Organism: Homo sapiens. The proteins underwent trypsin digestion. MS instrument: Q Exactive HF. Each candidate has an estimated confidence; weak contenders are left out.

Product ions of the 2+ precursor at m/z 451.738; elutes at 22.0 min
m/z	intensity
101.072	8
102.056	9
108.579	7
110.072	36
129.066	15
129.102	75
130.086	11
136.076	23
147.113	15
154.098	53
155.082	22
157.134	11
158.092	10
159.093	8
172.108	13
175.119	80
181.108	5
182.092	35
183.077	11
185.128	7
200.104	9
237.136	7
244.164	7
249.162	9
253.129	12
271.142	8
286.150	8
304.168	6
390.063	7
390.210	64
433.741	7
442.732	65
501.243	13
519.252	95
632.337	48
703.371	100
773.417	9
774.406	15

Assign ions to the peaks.
y1: 175.119
y3: 390.210
y4: 519.252
y5: 632.337
y6: 703.371
y7: 774.406
b2: 200.104
b3: 271.142
y1-NH3: 158.092
y2-NH3: 286.150
y4-H2O: 501.243
b2-H2O: 182.092
b2-NH3: 183.077
b3-H2O: 253.129
a1: 101.072
a2: 172.108
prec-H2O++: 442.732
int AL-CO: 157.134
int AL: 185.128
E immonium: 102.056

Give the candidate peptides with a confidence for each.
QAALESQR - confident

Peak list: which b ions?
b2 and b3.

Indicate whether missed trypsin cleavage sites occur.
There are none.

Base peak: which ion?
Assignment for m/z 703.371: y6, i.e. the last 6 residues (ALESQR), charge 1+.

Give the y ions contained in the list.
y1, y3, y4, y5, y6 and y7.